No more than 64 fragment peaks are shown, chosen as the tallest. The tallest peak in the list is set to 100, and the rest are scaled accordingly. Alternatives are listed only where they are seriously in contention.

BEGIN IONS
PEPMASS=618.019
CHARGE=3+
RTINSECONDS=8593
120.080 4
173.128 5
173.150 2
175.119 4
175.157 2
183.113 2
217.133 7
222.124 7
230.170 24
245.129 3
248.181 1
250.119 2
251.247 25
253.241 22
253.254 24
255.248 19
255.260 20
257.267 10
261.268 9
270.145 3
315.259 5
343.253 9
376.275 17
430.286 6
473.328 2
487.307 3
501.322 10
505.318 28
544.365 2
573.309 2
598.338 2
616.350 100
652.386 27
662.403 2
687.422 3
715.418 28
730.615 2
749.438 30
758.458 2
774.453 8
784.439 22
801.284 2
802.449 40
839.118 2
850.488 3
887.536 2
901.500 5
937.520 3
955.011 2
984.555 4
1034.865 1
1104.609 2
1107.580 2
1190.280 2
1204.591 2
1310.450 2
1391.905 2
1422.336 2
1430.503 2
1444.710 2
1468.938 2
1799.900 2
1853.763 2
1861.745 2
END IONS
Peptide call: [TMT6plex]-LSADVSISTPFEK[TMT6plex] 99%
Formula: C78[13C]8H140N16[15N]2O26
Monoisotopic mass: 1851.0395 Da
Backbone bonds with an ion: 12 of 12
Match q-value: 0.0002
Source protein: VWFD domain-containing protein (MGAL_10B042482, A0A8B6HNU7)
Location: 251-263
Species: Mytilus galloprovincialis
Stretches of unproven order: none
Assigned peaks: F immonium at 120.080, internal-PF-CO at 217.133, cleaved tag at 230.170, internal-PF at 245.129, a1 at 315.259, b1 at 343.253, y1 at 376.275, b2 at 430.286, a3 at 473.328, y2-H2O at 487.307, b3 at 501.322, y2 at 505.318, b4-H2O at 598.338, b4 at 616.350, y3 at 652.386, a5 at 687.422, b5 at 715.418, y4 at 749.438, a6 at 774.453, b6-H2O at 784.439, b6 at 802.449, y5 at 850.488, y6 at 937.520, b8-H2O at 984.555

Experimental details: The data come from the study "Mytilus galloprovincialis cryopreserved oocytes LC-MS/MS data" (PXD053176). This one is from Mytilus galloprovincialis. The sample: material: oocytes; multiplexed conditions: seawater control, DMSO 1.5 M, ethylene glycol 1.5 M, each cryoprotectant with flash freezing or monitored slow freezing; fraction: 5. Protease for the digest: trypsin. Measured on LTQ Orbitrap Elite.